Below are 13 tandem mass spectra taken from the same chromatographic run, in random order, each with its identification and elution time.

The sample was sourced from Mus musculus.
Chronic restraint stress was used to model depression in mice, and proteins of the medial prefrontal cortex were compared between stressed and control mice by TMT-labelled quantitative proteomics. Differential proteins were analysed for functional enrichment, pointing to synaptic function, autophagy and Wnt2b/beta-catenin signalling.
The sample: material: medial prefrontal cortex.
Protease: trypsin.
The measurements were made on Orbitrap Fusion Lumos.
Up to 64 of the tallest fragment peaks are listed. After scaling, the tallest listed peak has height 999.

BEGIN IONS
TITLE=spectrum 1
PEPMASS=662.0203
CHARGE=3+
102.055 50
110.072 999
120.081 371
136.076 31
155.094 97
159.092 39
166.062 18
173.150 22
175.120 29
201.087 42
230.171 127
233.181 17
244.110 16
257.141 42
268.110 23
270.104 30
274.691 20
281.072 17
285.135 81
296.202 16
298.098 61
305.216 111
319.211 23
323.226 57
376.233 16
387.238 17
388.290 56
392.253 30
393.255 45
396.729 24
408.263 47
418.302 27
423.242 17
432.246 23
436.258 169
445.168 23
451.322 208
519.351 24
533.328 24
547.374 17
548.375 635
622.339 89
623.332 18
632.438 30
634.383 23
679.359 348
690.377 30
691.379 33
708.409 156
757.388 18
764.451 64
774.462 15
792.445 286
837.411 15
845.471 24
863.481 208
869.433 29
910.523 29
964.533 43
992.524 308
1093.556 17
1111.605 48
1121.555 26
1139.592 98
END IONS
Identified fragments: [(451.322, "y1"), (548.375, "y2"), (274.691, "y2^2+"), (708.409, "y3"), (845.471, "y4"), (436.258, "b1"), (622.339, "b2"), (679.359, "b3"), (792.445, "b4"), (863.481, "b5"), (992.524, "b6"), (1139.592, "b7"), (691.379, "y3-NH3"), (408.263, "a1"), (764.451, "a4"), (964.533, "a6"), (1111.605, "a7"), (201.087, "internal-AE"), (244.110, "internal-WG"), (257.141, "internal-FH-CO"), (270.104, "internal-HC(cam)-CO"), (285.135, "internal-FH"), (298.098, "internal-HC(cam)"), (445.168, "internal-FHC(cam)"), (102.055, "E immonium"), (110.072, "H immonium"), (120.081, "F immonium"), (159.092, "W immonium"), (305.216, "intact tag")]
Putative peptide: (tmtpro)-MWGLAEFHC(cam)PK(tmtpro)
Assignment confidence: 0.99
Elution time: 44.1 minutes

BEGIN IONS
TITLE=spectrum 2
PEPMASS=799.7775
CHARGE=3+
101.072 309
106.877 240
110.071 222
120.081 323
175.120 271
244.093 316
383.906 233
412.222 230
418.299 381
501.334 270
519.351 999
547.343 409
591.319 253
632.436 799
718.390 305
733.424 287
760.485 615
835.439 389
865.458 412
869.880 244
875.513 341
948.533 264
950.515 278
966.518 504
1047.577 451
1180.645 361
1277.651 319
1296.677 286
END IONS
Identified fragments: [(175.120, "y1"), (718.390, "y6"), (865.458, "y7"), (966.518, "y8"), (1180.645, "y10"), (418.299, "b1"), (519.351, "b2"), (632.436, "b3"), (760.485, "b4"), (875.513, "b5"), (1277.651, "y11-H2O"), (501.334, "b2-H2O"), (244.093, "internal-QD"), (101.072, "Q immonium"), (120.081, "F immonium")]
Putative peptide: (tmtpro)-LTLQDQVDTLTFQSQSLR
Assignment confidence: 0.90
Elution time: 51.2 minutes

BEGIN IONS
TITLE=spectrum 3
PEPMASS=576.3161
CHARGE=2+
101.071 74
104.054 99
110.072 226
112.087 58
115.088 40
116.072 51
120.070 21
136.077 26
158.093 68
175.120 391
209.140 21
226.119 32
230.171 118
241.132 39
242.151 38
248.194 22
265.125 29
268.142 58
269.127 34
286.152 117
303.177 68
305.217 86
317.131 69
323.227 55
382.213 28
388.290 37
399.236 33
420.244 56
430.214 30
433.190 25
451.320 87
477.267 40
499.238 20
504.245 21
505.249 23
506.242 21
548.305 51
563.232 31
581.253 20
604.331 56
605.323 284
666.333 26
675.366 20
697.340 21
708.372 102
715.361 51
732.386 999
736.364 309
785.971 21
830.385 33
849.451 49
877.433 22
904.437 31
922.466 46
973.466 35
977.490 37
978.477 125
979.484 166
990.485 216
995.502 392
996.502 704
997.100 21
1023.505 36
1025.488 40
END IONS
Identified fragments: [(175.120, "y1"), (303.177, "y2"), (604.331, "y5"), (675.366, "y6"), (732.386, "y7"), (420.244, "b1"), (477.267, "b2"), (548.305, "b3"), (605.323, "b4"), (736.364, "b5"), (849.451, "b6"), (158.093, "y1-NH3"), (286.152, "y2-NH3"), (399.236, "y3-NH3"), (715.361, "y7-NH3"), (708.372, "a5"), (242.151, "internal-IQ"), (317.131, "internal-GAGM"), (430.214, "internal-GMIQ"), (101.071, "Q immonium"), (104.054, "M immonium"), (112.087, "R-NH3 immonium"), (305.217, "intact tag")]
Putative peptide: (tmtpro)-DGAGMIQR
Assignment confidence: 0.99
Elution time: 23.5 minutes

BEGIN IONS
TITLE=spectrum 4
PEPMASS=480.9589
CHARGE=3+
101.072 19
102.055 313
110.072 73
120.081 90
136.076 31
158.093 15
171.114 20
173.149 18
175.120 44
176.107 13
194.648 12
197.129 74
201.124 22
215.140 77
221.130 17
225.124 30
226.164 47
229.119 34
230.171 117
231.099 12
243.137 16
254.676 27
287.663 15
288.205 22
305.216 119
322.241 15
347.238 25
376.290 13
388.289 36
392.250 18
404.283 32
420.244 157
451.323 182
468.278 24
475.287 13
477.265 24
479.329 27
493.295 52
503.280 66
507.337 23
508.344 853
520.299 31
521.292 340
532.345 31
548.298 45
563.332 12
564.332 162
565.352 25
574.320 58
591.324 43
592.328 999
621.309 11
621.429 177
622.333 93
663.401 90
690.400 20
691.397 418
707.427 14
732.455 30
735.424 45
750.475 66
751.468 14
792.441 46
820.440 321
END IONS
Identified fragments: [(451.323, "y1"), (226.164, "y1^2+"), (508.344, "y2"), (254.676, "y2^2+"), (621.429, "y3"), (750.475, "y4"), (420.244, "b1"), (521.292, "b2"), (592.328, "b3"), (691.397, "b4"), (820.440, "b5"), (732.455, "y4-H2O"), (503.280, "b2-H2O"), (574.320, "b3-H2O"), (392.250, "a1"), (493.295, "a2"), (564.332, "a3"), (663.401, "a4"), (792.441, "a5"), (475.287, "prec-NH3^3+"), (171.114, "internal-AV"), (201.124, "internal-VE-CO"), (215.140, "internal-EL-CO"), (225.124, "internal-EL-H2O"), (229.119, "internal-VE"), (243.137, "internal-EL"), (102.055, "E immonium"), (305.216, "intact tag")]
Putative peptide: (tmtpro)-DTAVELGK(tmtpro)
Assignment confidence: 0.99
Elution time: 31.4 minutes

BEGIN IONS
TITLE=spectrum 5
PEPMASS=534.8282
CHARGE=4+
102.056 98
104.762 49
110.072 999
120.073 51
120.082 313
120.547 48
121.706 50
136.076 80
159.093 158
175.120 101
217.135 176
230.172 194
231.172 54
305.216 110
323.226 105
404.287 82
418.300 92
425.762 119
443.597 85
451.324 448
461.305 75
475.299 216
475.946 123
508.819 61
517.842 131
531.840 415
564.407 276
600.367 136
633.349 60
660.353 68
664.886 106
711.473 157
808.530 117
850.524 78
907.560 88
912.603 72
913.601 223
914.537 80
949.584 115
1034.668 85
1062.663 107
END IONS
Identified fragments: [(451.324, "y1"), (564.407, "y2"), (711.473, "y3"), (808.530, "y4"), (850.524, "b4"), (425.762, "b4^2+"), (949.584, "b5"), (475.299, "b5^2+"), (1062.663, "b6"), (531.840, "b6^2+"), (600.367, "b7^2+"), (664.886, "b8^2+"), (443.597, "b8^3+"), (475.946, "b9^3+"), (1034.668, "a6"), (102.056, "E immonium"), (110.072, "H immonium"), (120.082, "F immonium"), (305.216, "intact tag")]
Putative peptide: (tmtpro)-RLFEVLHEPFLK(tmtpro)
Assignment confidence: 0.99
Elution time: 46.9 minutes

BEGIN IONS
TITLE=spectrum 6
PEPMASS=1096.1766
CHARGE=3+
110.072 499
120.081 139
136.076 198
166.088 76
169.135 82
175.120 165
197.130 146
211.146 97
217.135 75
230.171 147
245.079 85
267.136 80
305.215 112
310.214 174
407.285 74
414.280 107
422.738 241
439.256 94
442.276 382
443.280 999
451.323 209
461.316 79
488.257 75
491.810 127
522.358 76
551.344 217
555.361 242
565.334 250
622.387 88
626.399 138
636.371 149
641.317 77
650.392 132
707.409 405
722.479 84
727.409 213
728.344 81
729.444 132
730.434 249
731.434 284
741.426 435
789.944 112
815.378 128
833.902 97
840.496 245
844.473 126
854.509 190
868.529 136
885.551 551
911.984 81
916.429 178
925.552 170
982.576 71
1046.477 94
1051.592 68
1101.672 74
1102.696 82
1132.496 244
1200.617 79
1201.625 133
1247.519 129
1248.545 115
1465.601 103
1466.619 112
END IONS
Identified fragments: [(175.120, "y1"), (641.317, "y5"), (728.344, "y6"), (815.378, "y7"), (916.429, "y8"), (1132.496, "y10"), (1247.519, "y11"), (1465.601, "y13"), (461.316, "b1"), (885.551, "b5"), (443.280, "b5^2+"), (491.810, "b6^2+"), (565.334, "b7^2+"), (650.392, "b9^2+"), (868.529, "b5-NH3"), (310.214, "internal-PVL"), (120.081, "F immonium"), (136.076, "Y immonium"), (305.215, "intact tag")]
Putative peptide: (tmtpro)-RPVLDPFIGYDEDSMDSETSSMTSFR
Assignment confidence: 0.90
Elution time: 50.3 minutes

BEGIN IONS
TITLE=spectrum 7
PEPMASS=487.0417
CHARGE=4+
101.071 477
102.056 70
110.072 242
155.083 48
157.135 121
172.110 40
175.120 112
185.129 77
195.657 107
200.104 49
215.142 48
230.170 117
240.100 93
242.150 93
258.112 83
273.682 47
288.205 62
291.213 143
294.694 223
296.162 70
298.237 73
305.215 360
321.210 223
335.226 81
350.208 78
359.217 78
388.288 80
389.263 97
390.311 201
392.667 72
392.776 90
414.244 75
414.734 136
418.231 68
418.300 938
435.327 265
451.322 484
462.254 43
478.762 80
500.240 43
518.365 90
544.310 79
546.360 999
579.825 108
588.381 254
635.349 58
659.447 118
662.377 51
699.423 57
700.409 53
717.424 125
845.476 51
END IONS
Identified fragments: [(451.322, "y1"), (588.381, "y2"), (294.694, "y2^2+"), (717.424, "y3"), (359.217, "y3^2+"), (845.476, "y4"), (544.310, "y6^2+"), (579.825, "y7^2+"), (700.409, "y9^2+"), (418.300, "b1"), (546.360, "b2"), (659.447, "b3"), (699.423, "y3-H2O"), (350.208, "y3-H2O^2+"), (414.244, "y4-H2O^2+"), (414.734, "y4-NH3^2+"), (478.762, "y5-H2O^2+"), (635.349, "y8-NH3^2+"), (390.311, "a1"), (518.365, "a2"), (157.135, "internal-AL-CO"), (172.110, "internal-QA-CO"), (185.129, "internal-AL"), (200.104, "internal-QA"), (240.100, "internal-EQ-H2O"), (242.150, "internal-QL"), (258.112, "internal-EQ"), (500.240, "internal-LEQE"), (101.071, "Q immonium"), (102.056, "E immonium"), (110.072, "H immonium"), (305.215, "intact tag")]
Putative peptide: (tmtpro)-LQLQALEQEHK(tmtpro)
Assignment confidence: 0.99
Elution time: 37.2 minutes

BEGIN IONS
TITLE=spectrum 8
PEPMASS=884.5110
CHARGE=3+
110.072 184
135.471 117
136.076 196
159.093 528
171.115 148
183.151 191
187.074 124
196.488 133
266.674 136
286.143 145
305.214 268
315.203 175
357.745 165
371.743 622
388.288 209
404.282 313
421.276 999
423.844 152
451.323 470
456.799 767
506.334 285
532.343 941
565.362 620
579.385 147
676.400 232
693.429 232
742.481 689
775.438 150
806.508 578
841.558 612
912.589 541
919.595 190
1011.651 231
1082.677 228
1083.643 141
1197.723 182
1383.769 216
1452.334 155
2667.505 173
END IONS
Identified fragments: [(451.323, "y1"), (565.362, "y2"), (693.429, "y3"), (806.508, "y4"), (919.595, "y5"), (404.282, "b1"), (532.343, "b2"), (742.481, "b4"), (841.558, "b5"), (912.589, "b6"), (1011.651, "b7"), (1082.677, "b8"), (1197.723, "b9"), (1383.769, "b11"), (676.400, "y3-NH3"), (171.115, "internal-VA"), (187.074, "internal-AD"), (286.143, "internal-VAD"), (136.076, "Y immonium"), (159.093, "W immonium"), (305.214, "intact tag")]
Putative peptide: (tmtpro)-VQPIVAVADEGWYILQNK(tmtpro)
Assignment confidence: 0.99
Elution time: 60.2 minutes

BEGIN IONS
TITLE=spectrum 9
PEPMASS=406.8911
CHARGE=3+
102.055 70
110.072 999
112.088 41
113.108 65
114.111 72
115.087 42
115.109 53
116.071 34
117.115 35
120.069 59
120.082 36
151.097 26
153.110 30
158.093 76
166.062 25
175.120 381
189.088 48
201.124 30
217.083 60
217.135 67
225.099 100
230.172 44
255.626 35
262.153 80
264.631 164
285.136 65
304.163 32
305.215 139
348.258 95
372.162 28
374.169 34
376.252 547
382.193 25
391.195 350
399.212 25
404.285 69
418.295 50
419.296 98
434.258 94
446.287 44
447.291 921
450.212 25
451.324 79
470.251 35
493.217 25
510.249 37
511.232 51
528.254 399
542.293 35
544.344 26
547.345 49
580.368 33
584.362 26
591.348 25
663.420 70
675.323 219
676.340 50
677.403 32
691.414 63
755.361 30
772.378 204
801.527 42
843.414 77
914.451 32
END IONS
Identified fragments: [(175.120, "y1"), (304.163, "y2"), (391.195, "y3"), (528.254, "y4"), (264.631, "y4^2+"), (675.323, "y5"), (772.378, "y6"), (843.414, "y7"), (376.252, "b1"), (447.291, "b2"), (544.344, "b3"), (691.414, "b4"), (158.093, "y1-NH3"), (374.169, "y3-NH3"), (510.249, "y4-H2O"), (511.232, "y4-NH3"), (255.626, "y4-H2O^2+"), (348.258, "a1"), (419.296, "a2"), (663.420, "a4"), (189.088, "internal-SE-CO"), (217.083, "internal-SE"), (225.099, "internal-HS"), (285.136, "internal-FH"), (102.055, "E immonium"), (110.072, "H immonium"), (112.088, "R-NH3 immonium"), (120.082, "F immonium"), (305.215, "intact tag")]
Putative peptide: (tmtpro)-AAPFHSER
Assignment confidence: 0.99
Elution time: 20.7 minutes

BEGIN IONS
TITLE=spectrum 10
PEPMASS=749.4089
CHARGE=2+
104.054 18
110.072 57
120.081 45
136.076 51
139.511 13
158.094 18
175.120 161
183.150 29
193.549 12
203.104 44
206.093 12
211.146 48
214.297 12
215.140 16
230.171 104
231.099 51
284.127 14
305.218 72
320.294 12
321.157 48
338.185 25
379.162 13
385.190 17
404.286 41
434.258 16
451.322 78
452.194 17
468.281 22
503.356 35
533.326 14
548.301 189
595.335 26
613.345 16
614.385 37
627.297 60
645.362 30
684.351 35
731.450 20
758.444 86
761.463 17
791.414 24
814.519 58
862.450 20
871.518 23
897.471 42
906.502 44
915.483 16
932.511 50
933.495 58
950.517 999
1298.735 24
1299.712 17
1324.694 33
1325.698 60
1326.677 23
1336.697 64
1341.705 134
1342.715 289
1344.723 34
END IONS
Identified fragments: [(175.120, "y1"), (338.185, "y2"), (627.297, "y5"), (950.517, "y8"), (548.301, "b3"), (645.362, "b4"), (758.444, "b5"), (871.518, "b6"), (158.094, "y1-NH3"), (321.157, "y2-NH3"), (452.194, "y3-NH3"), (932.511, "y8-H2O"), (933.495, "y8-NH3"), (183.150, "internal-PL-CO"), (211.146, "internal-PL"), (284.127, "internal-ADP"), (613.345, "internal-PLIGTM"), (104.054, "M immonium"), (136.076, "Y immonium"), (305.218, "intact tag")]
Putative peptide: (tmtpro)-GADPLIGTMYR
Assignment confidence: 0.99
Elution time: 40.3 minutes

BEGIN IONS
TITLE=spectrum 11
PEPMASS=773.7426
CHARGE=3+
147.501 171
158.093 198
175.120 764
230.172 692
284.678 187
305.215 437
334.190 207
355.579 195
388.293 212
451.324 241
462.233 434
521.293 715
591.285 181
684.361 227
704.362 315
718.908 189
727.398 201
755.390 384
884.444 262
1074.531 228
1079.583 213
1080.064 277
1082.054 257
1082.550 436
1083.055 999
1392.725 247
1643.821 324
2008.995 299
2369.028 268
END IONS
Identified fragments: [(175.120, "y1"), (462.233, "y4"), (591.285, "y5"), (704.362, "y6"), (521.293, "b2"), (684.361, "b3"), (755.390, "b4"), (884.444, "b5"), (158.093, "y1-NH3"), (727.398, "a4"), (305.215, "intact tag")]
Putative peptide: (tmtpro)-TDYAENANK(tmtpro)LEESAR
Assignment confidence: 0.99
Elution time: 30.4 minutes

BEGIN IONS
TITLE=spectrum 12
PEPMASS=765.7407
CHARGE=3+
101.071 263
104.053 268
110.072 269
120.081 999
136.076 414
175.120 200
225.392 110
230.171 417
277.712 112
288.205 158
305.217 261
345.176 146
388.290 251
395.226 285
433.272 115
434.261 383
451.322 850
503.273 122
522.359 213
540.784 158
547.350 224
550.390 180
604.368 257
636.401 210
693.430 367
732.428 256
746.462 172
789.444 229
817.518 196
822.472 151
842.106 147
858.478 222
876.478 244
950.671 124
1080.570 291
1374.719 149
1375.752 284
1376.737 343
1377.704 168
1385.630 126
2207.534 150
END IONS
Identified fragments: [(451.322, "y1"), (522.359, "y2"), (636.401, "y3"), (693.430, "y4"), (822.472, "y5"), (434.261, "b1"), (547.350, "b2"), (604.368, "b3"), (732.428, "b4"), (789.444, "b5"), (876.478, "b6"), (1080.570, "b8"), (858.478, "b6-H2O"), (101.071, "Q immonium"), (104.053, "M immonium"), (120.081, "F immonium"), (136.076, "Y immonium"), (305.217, "intact tag")]
Putative peptide: (tmtpro)-ELGQGSFGMVYEGNAK(tmtpro)
Assignment confidence: 0.99
Elution time: 42.8 minutes

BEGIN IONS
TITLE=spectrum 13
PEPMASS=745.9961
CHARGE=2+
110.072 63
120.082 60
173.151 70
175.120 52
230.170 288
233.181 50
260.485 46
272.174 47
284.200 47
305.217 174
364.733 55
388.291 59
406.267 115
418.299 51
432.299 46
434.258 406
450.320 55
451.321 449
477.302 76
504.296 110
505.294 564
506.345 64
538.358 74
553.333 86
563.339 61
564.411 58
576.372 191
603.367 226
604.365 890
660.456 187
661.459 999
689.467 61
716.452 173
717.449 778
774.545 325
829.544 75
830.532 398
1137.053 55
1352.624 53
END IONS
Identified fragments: [(451.321, "y1"), (564.411, "y2"), (661.459, "y3"), (774.545, "y4"), (434.258, "b1"), (505.294, "b2"), (604.365, "b3"), (717.449, "b4"), (830.532, "b5"), (406.267, "a1"), (477.302, "a2"), (576.372, "a3"), (284.200, "internal-AVI"), (305.217, "intact tag")]
Putative peptide: (tmtpro)-EAVILPIK(tmtpro)
Assignment confidence: 0.99
Elution time: 43.9 minutes